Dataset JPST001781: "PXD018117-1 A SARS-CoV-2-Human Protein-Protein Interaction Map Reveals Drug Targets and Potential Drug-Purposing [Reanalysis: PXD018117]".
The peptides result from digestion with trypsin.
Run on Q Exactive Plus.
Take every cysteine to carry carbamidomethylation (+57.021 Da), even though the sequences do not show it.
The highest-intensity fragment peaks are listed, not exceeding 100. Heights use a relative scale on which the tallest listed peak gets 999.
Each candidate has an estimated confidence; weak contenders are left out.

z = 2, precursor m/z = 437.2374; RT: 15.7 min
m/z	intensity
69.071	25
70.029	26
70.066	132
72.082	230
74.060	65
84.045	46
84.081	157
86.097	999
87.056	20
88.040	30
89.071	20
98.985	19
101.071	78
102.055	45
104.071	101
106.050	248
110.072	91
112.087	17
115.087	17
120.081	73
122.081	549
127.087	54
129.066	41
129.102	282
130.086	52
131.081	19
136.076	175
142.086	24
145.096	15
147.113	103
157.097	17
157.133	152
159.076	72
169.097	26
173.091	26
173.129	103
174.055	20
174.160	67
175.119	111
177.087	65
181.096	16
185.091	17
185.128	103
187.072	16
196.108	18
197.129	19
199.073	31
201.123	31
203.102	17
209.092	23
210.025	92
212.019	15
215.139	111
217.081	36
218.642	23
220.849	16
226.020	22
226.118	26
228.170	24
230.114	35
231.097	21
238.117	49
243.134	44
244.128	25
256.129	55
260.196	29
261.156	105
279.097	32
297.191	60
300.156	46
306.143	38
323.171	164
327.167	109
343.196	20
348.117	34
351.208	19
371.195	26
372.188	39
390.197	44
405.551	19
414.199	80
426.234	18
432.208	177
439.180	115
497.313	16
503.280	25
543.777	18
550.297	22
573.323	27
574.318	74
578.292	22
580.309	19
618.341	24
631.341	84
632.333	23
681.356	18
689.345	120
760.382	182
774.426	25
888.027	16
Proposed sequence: IADAIENK - near certain
Modifications: none; Molecular formula: C37H64N10O14; Calculated mass: 872.4603 Da; Intensity explained: 38%; Cleavages seen: 7 of 7; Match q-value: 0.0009; Precursor neutral mass: 872.460 Da; Order not fixed by the main ion series: none
Fragment matches:
E-H2O immonium: 84.05
K-NH3 immonium: 84.08
L/I immonium: 86.10
N immonium: 87.06
D immonium: 88.04
E immonium: 102.06
y1-H2O: 129.10
y1-NH3: 130.09
y1: 147.11
a2: 157.13
b2: 185.13
y2-NH3: 244.13
y2: 261.16
b3: 300.16
a4: 343.20
b4: 371.20
y3-H2O: 372.19
y3: 390.20
y4: 503.28
y5: 574.32
y6: 689.35
y7: 760.38